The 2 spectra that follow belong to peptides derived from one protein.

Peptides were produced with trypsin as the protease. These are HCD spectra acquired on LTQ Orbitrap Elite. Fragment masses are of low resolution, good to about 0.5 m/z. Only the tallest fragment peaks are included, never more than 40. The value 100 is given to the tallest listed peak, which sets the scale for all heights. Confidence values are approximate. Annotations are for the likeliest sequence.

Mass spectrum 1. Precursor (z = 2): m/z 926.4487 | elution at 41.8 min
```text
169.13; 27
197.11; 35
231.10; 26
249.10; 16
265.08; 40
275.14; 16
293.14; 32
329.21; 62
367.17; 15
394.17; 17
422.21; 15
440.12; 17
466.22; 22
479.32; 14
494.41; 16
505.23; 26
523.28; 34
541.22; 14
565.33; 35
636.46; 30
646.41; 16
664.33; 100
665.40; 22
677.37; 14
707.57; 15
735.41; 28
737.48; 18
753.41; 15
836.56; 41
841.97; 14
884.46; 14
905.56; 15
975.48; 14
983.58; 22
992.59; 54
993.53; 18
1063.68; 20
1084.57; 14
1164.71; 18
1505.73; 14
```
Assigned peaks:
y3 329.21
y6 636.46
y10 992.59
y11 1063.68
y12 1164.71
b2 293.14
b3 440.12
b4 541.22
b12++ 677.37
y10-NH3 975.48
b2-H2O 275.14
b3-H2O 422.21
b4-H2O 523.28
b14-H2O 1505.73
a2 265.08
y10 isotope 993.53
Best hit: EYFTFTAPTTGHAVPVN [0.99]

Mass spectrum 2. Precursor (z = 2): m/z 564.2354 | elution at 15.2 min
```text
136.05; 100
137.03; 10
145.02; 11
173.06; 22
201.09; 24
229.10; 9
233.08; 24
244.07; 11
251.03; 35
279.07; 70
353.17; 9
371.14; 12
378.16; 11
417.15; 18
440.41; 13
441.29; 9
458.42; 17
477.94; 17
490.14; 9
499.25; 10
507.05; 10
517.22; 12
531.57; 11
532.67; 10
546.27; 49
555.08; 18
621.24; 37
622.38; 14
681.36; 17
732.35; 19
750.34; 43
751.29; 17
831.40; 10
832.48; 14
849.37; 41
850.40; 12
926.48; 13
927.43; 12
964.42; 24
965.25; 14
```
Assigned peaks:
y3 371.14
y5 621.24
y6 750.34
y7 849.37
y8 964.42
b2 279.07
b3 378.16
y3-H2O 353.17
y7-H2O 831.40
a2 251.03
p-H2O++ 555.08
y5 isotope 622.38
y6 isotope 751.29
y7 isotope 850.40
y8 isotope 965.25
Best hit: YDVEYSHTN [0.99]

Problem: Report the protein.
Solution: Uncharacterized protein (Ccel_2789, B8I7L6, Ruminiclostridium cellulolyticum).

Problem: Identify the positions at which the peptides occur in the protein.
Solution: YDVEYSHTN (77-85), EYFTFTAPTTGHAVPVN (354-370).

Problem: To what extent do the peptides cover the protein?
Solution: Of 370 residues, they cover 26 (7%).